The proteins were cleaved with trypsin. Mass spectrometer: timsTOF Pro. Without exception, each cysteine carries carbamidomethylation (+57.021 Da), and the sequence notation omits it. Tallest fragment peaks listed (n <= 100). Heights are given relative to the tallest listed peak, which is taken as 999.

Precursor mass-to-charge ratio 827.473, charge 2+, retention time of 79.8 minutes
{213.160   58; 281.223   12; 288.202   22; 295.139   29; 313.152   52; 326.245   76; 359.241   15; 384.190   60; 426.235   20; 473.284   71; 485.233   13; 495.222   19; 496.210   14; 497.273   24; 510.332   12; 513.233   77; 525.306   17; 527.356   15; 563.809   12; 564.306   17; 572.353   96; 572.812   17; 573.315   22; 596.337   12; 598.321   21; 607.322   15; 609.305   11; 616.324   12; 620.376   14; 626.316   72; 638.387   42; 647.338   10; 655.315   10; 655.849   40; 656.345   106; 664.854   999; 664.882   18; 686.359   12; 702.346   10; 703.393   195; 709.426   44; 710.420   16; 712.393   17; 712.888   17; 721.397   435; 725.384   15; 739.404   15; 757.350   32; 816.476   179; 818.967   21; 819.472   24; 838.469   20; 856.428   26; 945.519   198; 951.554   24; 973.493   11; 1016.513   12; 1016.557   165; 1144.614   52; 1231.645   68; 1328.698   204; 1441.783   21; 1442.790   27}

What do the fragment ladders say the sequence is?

The precursor ion at m/z 827.473 carries charge 2+, so its neutral mass is 1652.931 Da.

y-ion series, C-terminus onward, starting at 19.018 (water plus a proton):
y2 288.202: +269.184 = a gap, perhaps L/I + R
y3 359.241: +71.039 = A
y4 473.284: +114.043 = N
y5 572.353: +99.069 = V
y6 703.393: +131.040 = M
y7 816.476: +113.083 = L/I
y8 945.519: +129.043 = E
y9 1016.557: +71.038 = A
y10 1144.614: +128.057 = Q
y11 1231.645: +87.031 = S
y12 1328.698: +97.053 = P
y13 1441.783: +113.085 = L/I
Beyond the last y ion, up to the whole peptide (MH+): 212.16 = a gap, perhaps L/I + V

The b-ion series, read from the N-terminus, with a start of 1.007 (one proton):
b2 213.160: +212.153 = a gap, perhaps L/I + V
b3 326.245: +113.085 = L/I
b5 510.332: +184.087 = a gap, perhaps P + S
b6 638.387: +128.055 = Q
b7 709.426: +71.039 = A
b8 838.469: +129.043 = E
b9 951.554: +113.085 = L/I

Result: [gap 212.153]LPSQAELMVNA[gap 269.184], incomplete where a mass is shown. L = Leu or Ile.

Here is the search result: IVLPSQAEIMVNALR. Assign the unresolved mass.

The gap of 212.153 is IV, calculated 212.152.
The gap of 269.184 is LR, calculated 269.185.
The whole peptide comes to 1652.928 Da, against 1652.931 measured.

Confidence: very strong, 99%
Peak assignments: 288.20 (y2+); 359.24 (y3+); 473.28 (y4+); 572.35 (y5+); 703.39 (y6+); 816.48 (y7+); 945.52 (y8+); 1016.56 (y9+); 1144.61 (y10+); 572.81 (y10++); 1231.65 (y11+); 616.32 (y11++); 1328.70 (y12+); 664.85 (y12++); 1441.78 (y13+); 721.40 (y13++); 213.16 (b2+); 326.25 (b3+); 510.33 (b5+); 638.39 (b6+); 709.43 (b7+); 838.47 (b8+); 951.55 (b9+); 563.81 (y10-H2O++); 607.32 (y11-H2O++); 655.85 (y12-H2O++); 656.35 (y12-NH3++); 712.39 (y13-H2O++); 712.89 (y13-NH3++); 620.38 (b6-H2O+); 818.97 (prec-NH3++); 295.14 (int PSQ-H2O); 313.15 (int PSQ); 384.19 (int PSQA); 426.24 (int LPSQ); 513.23 (int PSQAE); 626.32 (int PSQAEI); 573.32 (y10++ 13C); 819.47 (prec-NH3++ 13C); 1442.79 (y13+ 13C)